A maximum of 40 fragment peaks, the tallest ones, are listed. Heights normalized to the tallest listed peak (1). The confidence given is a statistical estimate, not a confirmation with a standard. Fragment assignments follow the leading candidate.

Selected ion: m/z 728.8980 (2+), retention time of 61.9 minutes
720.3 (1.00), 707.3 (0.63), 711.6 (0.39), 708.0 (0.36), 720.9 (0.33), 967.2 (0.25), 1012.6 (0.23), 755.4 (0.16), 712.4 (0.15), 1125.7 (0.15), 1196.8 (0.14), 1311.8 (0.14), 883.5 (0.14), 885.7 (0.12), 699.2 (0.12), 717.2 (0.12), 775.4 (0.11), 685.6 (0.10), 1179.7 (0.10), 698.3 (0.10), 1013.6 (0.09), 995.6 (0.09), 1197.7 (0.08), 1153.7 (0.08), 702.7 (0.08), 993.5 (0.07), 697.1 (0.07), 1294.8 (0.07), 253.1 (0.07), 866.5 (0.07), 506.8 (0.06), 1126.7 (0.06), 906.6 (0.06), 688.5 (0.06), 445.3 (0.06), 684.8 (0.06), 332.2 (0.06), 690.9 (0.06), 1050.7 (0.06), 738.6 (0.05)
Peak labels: no assignments
Candidates, best first: none found
Observed mass: 1455.781 Da

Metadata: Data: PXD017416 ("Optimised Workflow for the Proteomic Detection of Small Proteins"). The sample analysed here came from Bacillus subtilis subsp. subtilis str. 168. The sample: strain: 168 trp+; material: cells; extract: Lys-C digest; method: LTQ Orbitrap Elite, CID. For these spectra the fragmentation method was CID. Fragments were measured at unit resolution, so match them within 0.5 m/z.